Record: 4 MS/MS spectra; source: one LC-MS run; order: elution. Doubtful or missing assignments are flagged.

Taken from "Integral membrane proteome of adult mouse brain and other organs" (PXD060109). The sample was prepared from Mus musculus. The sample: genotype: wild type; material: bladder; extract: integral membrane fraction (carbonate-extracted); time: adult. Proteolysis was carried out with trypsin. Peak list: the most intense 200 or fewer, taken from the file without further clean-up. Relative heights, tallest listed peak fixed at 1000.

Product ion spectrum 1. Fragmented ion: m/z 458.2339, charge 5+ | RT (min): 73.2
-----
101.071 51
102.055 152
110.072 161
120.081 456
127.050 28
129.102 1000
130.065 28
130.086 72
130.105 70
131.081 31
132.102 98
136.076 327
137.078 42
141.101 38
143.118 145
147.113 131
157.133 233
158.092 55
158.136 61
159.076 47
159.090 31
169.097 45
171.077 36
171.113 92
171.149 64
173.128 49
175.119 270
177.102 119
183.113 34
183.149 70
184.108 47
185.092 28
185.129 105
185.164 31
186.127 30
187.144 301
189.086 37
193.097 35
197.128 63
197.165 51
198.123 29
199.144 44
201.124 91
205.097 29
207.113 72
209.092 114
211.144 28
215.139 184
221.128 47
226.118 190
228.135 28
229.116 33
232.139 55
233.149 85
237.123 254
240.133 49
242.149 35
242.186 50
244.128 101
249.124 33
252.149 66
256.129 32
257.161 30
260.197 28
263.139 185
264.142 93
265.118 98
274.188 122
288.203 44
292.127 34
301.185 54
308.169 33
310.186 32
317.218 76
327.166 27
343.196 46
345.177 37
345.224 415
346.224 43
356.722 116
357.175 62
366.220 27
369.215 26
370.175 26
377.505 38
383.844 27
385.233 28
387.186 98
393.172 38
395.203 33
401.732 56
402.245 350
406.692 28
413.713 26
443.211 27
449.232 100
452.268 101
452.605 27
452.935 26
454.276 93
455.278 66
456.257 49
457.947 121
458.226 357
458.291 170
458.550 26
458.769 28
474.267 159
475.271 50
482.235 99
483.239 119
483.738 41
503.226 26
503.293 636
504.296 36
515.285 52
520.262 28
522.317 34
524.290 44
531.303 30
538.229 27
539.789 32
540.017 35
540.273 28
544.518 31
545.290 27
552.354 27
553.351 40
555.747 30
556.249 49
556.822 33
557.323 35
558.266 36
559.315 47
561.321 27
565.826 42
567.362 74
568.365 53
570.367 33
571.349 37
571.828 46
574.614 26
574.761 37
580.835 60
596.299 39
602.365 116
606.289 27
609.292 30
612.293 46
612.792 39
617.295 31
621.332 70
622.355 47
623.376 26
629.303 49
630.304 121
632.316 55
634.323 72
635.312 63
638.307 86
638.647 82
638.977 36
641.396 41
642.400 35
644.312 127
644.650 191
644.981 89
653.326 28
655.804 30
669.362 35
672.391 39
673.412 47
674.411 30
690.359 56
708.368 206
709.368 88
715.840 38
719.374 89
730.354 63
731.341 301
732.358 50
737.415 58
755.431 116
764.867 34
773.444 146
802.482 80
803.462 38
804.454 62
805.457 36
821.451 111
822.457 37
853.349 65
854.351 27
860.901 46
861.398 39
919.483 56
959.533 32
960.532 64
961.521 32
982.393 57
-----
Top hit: IDKPLC[Propionamide]HSEDEKLSFEAVR - moderate
Identified fragments:
* 120.081 = Imm-F
* 345.224 = y3
* 175.119 = y1
* 708.368 = y6
* 644.650 = y16 3+ isotope
* 110.072 = Imm-H
* 474.267 = y4
* 102.055 = Imm-E
* 644.312 = y16 3+
* 274.188 = y2
* 821.451 = y7
* 201.124 = a2
* 644.981 = y16 3+ 2nd isotope
* 709.368 = y6 isotope
* 621.332 = y5
* 690.359 = y6-H2O
* 158.092 = y1-NH3
* 475.271 = y4 isotope
* 456.257 = y4-H2O
* 860.901 = y14 2+
* 346.224 = y3 isotope
* 861.398 = y14 2+ isotope
* 822.457 = y7 isotope
* 764.867 = y13-H2O 2+
* 229.116 = b2
* 257.161 = y2-NH3
* 653.326 = y11-NH3 2+

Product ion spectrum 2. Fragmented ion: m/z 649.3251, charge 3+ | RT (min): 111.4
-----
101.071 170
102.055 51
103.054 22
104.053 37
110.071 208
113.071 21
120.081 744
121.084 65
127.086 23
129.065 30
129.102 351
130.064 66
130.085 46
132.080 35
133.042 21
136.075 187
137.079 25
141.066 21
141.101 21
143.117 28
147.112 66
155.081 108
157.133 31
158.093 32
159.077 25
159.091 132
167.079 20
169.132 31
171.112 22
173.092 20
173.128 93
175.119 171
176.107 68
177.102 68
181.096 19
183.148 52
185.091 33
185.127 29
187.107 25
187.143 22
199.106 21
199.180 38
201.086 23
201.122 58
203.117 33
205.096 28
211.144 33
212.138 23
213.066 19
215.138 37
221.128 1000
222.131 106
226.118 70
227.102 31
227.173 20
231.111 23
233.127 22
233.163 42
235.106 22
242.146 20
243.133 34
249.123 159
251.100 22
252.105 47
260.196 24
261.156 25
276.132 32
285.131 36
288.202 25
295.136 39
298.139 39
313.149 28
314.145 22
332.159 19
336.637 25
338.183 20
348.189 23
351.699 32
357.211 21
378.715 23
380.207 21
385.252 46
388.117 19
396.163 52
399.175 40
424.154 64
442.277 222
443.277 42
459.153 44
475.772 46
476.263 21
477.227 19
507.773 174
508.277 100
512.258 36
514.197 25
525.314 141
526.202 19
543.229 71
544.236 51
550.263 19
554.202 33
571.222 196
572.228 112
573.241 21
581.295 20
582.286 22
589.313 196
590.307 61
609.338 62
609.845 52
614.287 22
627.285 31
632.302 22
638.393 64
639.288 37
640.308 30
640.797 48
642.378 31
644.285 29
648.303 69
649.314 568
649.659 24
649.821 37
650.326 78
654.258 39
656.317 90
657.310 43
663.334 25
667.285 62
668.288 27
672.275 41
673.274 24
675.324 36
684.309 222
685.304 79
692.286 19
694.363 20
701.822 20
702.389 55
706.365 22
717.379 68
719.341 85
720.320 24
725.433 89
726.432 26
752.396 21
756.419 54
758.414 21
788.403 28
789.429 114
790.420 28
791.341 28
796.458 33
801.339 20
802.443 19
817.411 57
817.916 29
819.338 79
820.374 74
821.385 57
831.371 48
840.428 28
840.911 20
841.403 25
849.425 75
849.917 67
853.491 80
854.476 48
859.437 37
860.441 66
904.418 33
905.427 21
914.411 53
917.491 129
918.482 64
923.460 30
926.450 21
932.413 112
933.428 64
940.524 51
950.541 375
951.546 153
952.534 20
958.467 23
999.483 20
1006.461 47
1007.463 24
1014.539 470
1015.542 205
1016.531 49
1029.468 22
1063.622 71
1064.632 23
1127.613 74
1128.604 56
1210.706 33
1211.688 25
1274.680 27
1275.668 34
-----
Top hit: TFGNN[Deamidated]HFLPGASLM[Oxidation]GPLR - weak; else TFGN[Deamidated]NHFLPGASLM[Oxidation]GPLR - weak
Identified fragments (first sequence):
* 221.128 = a2
* 120.081 = Imm-F
* 1014.539 = y10
* 950.541 = y10-CH4SO
* 442.277 = y4
* 110.071 = Imm-H
* 1015.542 = y10 isotope
* 589.313 = y5
* 507.773 = y10 2+
* 175.119 = y1
* 101.071 = internal GA-CO
* 249.123 = b2
* 951.546 = y10-CH4SO isotope
* 525.314 = y5-CH4SO
* 917.491 = y9
* 789.429 = y7
* 155.081 = internal PG
* 222.131 = a2 isotope
* 508.277 = y10 2+ isotope
* 173.128 = internal SL-CO
* 725.433 = y7-CH4SO
* 853.491 = y9-CH4SO
* 819.338 = b7
* 849.425 = y16 2+
* 1127.613 = y11
* 1063.622 = y11-CH4SO
* 226.118 = internal PGA
* 177.102 = internal FG-CO
* 121.084 = Imm-F isotope
* 638.393 = y6-CH4SO
* 201.122 = internal SL
* 702.389 = y6
* 914.411 = b8-H2O
* 183.148 = internal LP-CO
* 385.252 = y3
* 475.772 = y10-CH4SO 2+
* 443.277 = y4 isotope
* 672.275 = b6
* 654.258 = b6-H2O
* 104.053 = Imm-M
* 211.144 = internal LP
* 158.093 = y1-NH3
* 351.699 = y6 2+
* 129.065 = internal GA
* 205.096 = internal FG
* 840.428 = y16-H2O 2+
* 313.149 = internal PGAS
* 1274.680 = y12
* 726.432 = y7-CH4SO isotope
* 159.077 = internal AS
* 336.637 = b6 2+
* 288.202 = y2
* 673.274 = b6 isotope
* 1064.632 = y11-CH4SO isotope
* 231.111 = b2-H2O
* 127.086 = internal PG-CO
* 1029.468 = b9
* 141.066 = internal AS-H2O
* 840.911 = y16-NH3 2+
* 801.339 = b7-H2O

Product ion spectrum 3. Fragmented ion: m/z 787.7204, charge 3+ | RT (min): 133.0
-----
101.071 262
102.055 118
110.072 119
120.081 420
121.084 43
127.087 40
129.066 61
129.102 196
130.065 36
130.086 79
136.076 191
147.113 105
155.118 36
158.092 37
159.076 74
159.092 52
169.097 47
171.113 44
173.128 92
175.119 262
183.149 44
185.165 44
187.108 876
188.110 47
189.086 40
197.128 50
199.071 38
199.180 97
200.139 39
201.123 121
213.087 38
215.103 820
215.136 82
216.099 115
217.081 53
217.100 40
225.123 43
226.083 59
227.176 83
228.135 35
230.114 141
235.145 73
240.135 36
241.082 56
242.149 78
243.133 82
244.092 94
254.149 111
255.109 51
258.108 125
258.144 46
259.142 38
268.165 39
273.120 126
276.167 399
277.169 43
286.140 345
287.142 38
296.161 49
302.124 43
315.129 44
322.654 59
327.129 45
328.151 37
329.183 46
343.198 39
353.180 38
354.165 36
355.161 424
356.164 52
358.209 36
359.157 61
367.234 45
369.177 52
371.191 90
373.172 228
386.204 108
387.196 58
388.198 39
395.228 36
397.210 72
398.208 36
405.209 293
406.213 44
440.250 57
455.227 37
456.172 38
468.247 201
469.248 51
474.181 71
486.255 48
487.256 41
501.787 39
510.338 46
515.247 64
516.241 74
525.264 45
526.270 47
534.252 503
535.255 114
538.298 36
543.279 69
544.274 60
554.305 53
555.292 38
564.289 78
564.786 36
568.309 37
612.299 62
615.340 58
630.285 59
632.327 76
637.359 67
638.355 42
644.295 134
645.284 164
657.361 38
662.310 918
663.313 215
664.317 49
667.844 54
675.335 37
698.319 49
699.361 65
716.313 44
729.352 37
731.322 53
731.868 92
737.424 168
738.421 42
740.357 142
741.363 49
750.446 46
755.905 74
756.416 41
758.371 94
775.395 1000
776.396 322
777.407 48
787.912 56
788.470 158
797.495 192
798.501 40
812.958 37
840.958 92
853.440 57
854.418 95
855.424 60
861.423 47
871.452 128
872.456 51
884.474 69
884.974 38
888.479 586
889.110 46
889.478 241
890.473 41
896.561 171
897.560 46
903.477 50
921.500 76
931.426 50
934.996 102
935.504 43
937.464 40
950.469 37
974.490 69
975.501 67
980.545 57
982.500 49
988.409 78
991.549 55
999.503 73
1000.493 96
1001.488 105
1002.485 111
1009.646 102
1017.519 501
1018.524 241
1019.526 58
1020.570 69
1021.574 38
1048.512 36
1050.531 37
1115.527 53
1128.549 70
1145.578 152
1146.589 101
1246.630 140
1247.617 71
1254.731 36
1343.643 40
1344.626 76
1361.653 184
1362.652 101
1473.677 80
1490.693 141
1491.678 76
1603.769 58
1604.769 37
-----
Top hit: DVASLGSQLQ[Deamidated]DTQELLQEETR - very strong
Identified fragments:
* 775.395 = y6
* 662.310 = y5
* 187.108 = a2
* 215.103 = b2
* 888.479 = y7
* 534.252 = y4
* 1017.519 = y8
* 355.161 = b4-H2O
* 276.167 = y2
* 286.140 = b3
* 776.396 = y6 isotope
* 405.209 = y3
* 175.119 = y1
* 101.071 = Imm-Q
* 1018.524 = y8 isotope
* 889.478 = y7 isotope
* 373.172 = b4
* 663.313 = y5 isotope
* 468.247 = b5-H2O
* 1361.653 = y11
* 645.284 = y5-NH3
* 1145.578 = y9
* 740.357 = b8-H2O
* 230.114 = internal TQ
* 1490.693 = y12
* 1246.630 = y10
* 644.295 = y5-H2O
* 871.452 = b9
* 273.120 = internal GSQ
* 258.108 = internal QE
* 201.123 = internal SL
* 102.055 = Imm-E
* 216.099 = internal SQ
* 535.255 = y4 isotope
* 1002.485 = b10 2nd isotope
* 386.204 = internal LGSQ
* 1001.488 = b10 isotope
* 1146.589 = y9 isotope
* 1362.652 = y11 isotope
* 199.180 = internal LL-CO
* 1000.493 = b10
* 854.418 = b9-NH3
* 758.371 = b8
* 173.128 = internal SL-CO
* 371.191 = internal QLQ[Deamidated]
* 227.176 = internal LL
* 243.133 = internal LQ[Deamidated]
* 1473.677 = b14
* 242.149 = internal QL
* 564.289 = y9-H2O 2+
* 1344.626 = b13
* 516.241 = y4-H2O
* 159.076 = internal AS
* 999.503 = y8-H2O
* 474.181 = internal Q[Deamidated]DTQ
* 1128.549 = y9-NH3
* 543.279 = b6
* 612.299 = b7-H2O
* 359.157 = internal TQE
* 855.424 = b9-NH3 isotope
* 322.654 = y5-H2O 2+
* 1019.526 = y8 2nd isotope
* 387.196 = y3-H2O
* 1603.769 = y13
* 853.440 = b9-H2O
* 217.081 = internal DT
* 1115.527 = b11
* 356.164 = b4-H2O isotope
* 255.109 = internal GSQ-H2O
* 872.456 = b9 isotope
* 469.248 = b5-H2O isotope
* 741.363 = b8-H2O isotope
* 664.317 = y5 2nd isotope
* 486.255 = b5
* 188.110 = a2 isotope
* 258.144 = a3
* 329.183 = internal SQL
* 525.264 = b6-H2O
* 171.113 = internal VA
* 406.213 = y3 isotope
* 277.169 = y2 isotope
* 189.086 = internal DT-CO
* 1343.643 = y11-H2O
* 217.100 = internal SQ isotope
* 259.142 = y2-NH3
* 199.071 = internal DT-H2O
* 287.142 = b3 isotope
* 158.092 = y1-NH3
* 1604.769 = y13 isotope
* 564.786 = y9-H2O 2+ isotope

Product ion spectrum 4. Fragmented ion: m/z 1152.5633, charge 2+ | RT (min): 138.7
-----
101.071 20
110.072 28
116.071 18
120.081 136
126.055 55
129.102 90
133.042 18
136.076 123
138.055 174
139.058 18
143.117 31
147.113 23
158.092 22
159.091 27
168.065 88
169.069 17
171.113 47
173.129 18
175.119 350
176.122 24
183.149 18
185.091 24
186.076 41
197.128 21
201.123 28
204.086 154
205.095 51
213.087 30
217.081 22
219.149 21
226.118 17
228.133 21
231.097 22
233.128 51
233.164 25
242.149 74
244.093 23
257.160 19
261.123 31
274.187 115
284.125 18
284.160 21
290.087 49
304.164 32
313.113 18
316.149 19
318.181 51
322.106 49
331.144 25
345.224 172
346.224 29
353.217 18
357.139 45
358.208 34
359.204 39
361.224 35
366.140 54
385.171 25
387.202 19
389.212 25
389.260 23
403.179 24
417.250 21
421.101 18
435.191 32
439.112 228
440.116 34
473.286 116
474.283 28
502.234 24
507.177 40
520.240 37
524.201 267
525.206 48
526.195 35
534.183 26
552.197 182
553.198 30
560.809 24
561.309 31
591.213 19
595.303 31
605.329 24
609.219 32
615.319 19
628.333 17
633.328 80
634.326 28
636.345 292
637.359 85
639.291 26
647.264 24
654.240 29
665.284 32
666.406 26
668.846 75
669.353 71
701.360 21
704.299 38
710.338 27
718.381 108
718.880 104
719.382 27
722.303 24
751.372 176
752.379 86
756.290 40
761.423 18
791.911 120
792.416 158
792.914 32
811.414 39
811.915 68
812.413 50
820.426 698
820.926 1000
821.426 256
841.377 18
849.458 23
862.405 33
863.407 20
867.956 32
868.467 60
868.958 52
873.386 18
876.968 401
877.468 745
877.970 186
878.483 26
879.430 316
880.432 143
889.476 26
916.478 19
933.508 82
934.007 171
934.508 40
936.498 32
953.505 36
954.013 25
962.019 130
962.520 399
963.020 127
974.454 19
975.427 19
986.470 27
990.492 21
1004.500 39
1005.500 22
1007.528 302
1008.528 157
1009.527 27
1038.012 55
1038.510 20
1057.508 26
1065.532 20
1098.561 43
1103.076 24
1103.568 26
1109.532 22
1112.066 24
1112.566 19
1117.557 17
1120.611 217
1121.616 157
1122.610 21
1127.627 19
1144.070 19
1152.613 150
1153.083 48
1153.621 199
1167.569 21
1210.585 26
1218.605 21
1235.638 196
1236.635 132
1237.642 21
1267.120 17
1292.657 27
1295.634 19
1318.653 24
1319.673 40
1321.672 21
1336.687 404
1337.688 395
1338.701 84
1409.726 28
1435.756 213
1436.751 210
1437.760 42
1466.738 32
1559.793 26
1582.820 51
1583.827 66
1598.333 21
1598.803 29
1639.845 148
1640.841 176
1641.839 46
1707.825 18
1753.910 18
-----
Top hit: TEC[Trioxidation]GLLGFVTDLKQDYQAVR - strong
Identified fragments:
* 820.926 = y14 2+ isotope
* 877.468 = y15 2+ isotope
* 820.426 = y14 2+
* 1336.687 = y11
* 876.968 = y15 2+
* 1337.688 = y11 isotope
* 175.119 = y1
* 879.430 = y7
* 1007.528 = y8
* 636.345 = y5
* 524.201 = a5
* 821.426 = y14 2+ 2nd isotope
* 439.112 = b4
* 1120.611 = y9
* 1435.756 = y12
* 1436.751 = y12 isotope
* 1235.638 = y10
* 877.970 = y15 2+ 2nd isotope
* 552.197 = b5
* 1640.841 = y14 isotope
* 751.372 = y6
* 345.224 = y3
* 934.007 = y16 2+ isotope
* 792.416 = y13 2+ isotope
* 1008.528 = y8 isotope
* 1121.616 = y9 isotope
* 1639.845 = y14
* 880.432 = y7 isotope
* 120.081 = Imm-F
* 1236.635 = y10 isotope
* 962.019 = y17 2+
* 136.076 = Imm-Y
* 791.911 = y13 2+
* 473.286 = y4
* 274.187 = y2
* 718.381 = y12 2+
* 718.880 = y12 2+ isotope
* 752.379 = y6 isotope
* 1338.701 = y11 2nd isotope
* 933.508 = y16 2+
* 668.846 = y11 2+
* 669.353 = y11 2+ isotope
* 811.915 = y14-NH3 2+
* 1583.827 = y13 isotope
* 318.181 = internal LGF
* 1582.820 = y13
* 205.095 = internal GF
* 812.413 = y14-NH3 2+ isotope
* 322.106 = internal C[Trioxidation]GL
* 525.206 = a5 isotope
* 171.113 = internal GL
* 1641.839 = y14 2nd isotope
* 1437.760 = y12 2nd isotope
* 934.508 = y16 2+ 2nd isotope
* 811.414 = y14-H2O 2+
* 704.299 = b7-H2O
* 953.505 = y17-NH3 2+
* 440.116 = b4 isotope
* 862.405 = y7-NH3
* 792.914 = y13 2+ 2nd isotope
* 304.164 = internal GFV
* 665.284 = b6
* 435.191 = internal C[Trioxidation]GLL
* 867.956 = y15-H2O 2+
* 143.117 = internal GL-CO
* 213.087 = b2-H2O
* 553.198 = b5 isotope
* 201.123 = internal VT
* 1009.527 = y8 2nd isotope
* 719.382 = y12 2+ 2nd isotope
* 534.183 = b5-H2O
* 954.013 = y17-NH3 2+ isotope
* 722.303 = b7
* 647.264 = b6-H2O
* 176.122 = y1 isotope
* 244.093 = internal QD
* 158.092 = y1-NH3
* 231.097 = b2
* 217.081 = internal TD
* 1237.642 = y10 2nd isotope
* 417.250 = internal LGFV
* 1218.605 = y10-NH3
* 990.492 = y8-NH3
* 1122.610 = y9 2nd isotope
* 101.071 = Imm-Q
* 863.407 = y7-NH3 isotope
* 257.160 = y2-NH3
* 316.149 = internal VTD
* 421.101 = b4-H2O
* 173.129 = internal VT-CO